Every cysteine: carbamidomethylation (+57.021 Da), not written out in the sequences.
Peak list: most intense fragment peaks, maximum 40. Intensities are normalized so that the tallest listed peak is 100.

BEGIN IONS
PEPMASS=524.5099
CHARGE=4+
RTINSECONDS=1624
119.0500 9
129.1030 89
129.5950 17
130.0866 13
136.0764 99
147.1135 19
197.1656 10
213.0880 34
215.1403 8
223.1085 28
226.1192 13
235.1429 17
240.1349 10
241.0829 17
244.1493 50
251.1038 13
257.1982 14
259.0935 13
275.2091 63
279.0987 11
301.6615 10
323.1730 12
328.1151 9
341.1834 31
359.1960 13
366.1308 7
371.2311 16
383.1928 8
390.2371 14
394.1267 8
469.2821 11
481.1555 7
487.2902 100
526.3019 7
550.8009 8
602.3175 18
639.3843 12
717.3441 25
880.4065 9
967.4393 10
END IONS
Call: KIEKEEEQ(deam)LSYDDPDKK - highly likely
Protein: Intraflagellar transport protein 70B (IFT70B, Q8N4P2)
Residues: 523-539
Neutral mass: 2094.010 Da
Fragment assignments: 487.2902 [y4] | 136.0764 [Y immonium] | 129.1030 [y1-H2O] | 275.2091 [y2] | 244.1493 [y4^2] | 213.0880 [int DP] | 341.1834 [int PDK] | 223.1085 [int SY-CO] | 717.3441 [y6] | 147.1135 [y1] | 602.3175 [y5] | 129.5950 [y2-NH3^2] | 235.1429 [y4-H2O^2] | 241.0829 [int EE-H2O] | 371.2311 [b3] | 257.1982 [y2-H2O] | 390.2371 [y3] | 130.0866 [y1-NH3] | 251.1038 [int SY] | 259.0935 [int EE] | 469.2821 [y4-H2O] | 279.0987 [int YD] | 301.6615 [y5^2] | 967.4393 [y8] | 880.4065 [y7] | 328.1151 [int DDP] | 394.1267 [int YDD] | 366.1308 [int SYD] | 481.1555 [int SYDD]

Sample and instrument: Source organism: Homo sapiens. The proteins underwent trypsin digestion. Fragmentation | HCD.